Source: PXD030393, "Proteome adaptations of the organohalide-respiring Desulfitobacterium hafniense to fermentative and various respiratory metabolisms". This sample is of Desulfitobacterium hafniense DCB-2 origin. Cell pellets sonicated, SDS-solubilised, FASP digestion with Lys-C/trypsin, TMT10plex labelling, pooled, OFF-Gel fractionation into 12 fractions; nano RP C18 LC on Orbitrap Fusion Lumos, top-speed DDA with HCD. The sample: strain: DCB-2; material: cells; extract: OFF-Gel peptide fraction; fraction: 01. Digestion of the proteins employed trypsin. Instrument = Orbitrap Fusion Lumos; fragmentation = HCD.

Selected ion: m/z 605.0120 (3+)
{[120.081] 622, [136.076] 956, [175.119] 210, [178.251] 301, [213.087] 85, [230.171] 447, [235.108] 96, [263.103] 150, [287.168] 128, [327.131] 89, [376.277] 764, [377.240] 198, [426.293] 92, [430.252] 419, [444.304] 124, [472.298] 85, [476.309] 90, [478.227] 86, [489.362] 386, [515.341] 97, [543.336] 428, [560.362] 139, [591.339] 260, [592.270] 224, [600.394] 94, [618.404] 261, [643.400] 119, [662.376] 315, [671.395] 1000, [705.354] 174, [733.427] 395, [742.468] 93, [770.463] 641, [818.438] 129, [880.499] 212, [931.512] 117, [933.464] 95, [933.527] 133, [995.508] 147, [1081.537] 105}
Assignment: [+229.1629]-AEIQVYFDELK[+229.1629]
Confidence in the match: very high, 99%
Intensity explained: 70%
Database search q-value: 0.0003
Protein match: Transcriptional regulator, GntR family (Dhaf_1338, B8G276)
Residues: 86-96
Protein's organism: Desulfitobacterium hafniense
Measured neutral mass: 1812.014 Da
Identified fragments: b4 = 671.395; imm Y = 136.076; y1 = 376.277; b5 = 770.463; imm F = 120.081; cleaved tag = 230.171; b3 = 543.336; b2 = 430.252; y4 = 733.427; y2 = 489.362; y3 = 618.404; y5 = 880.499; int(FD) = 263.103; b6 = 933.527; a4 = 643.400; a3 = 515.341; int(FD-CO) = 235.108; y3-H2O = 600.394; a5 = 742.468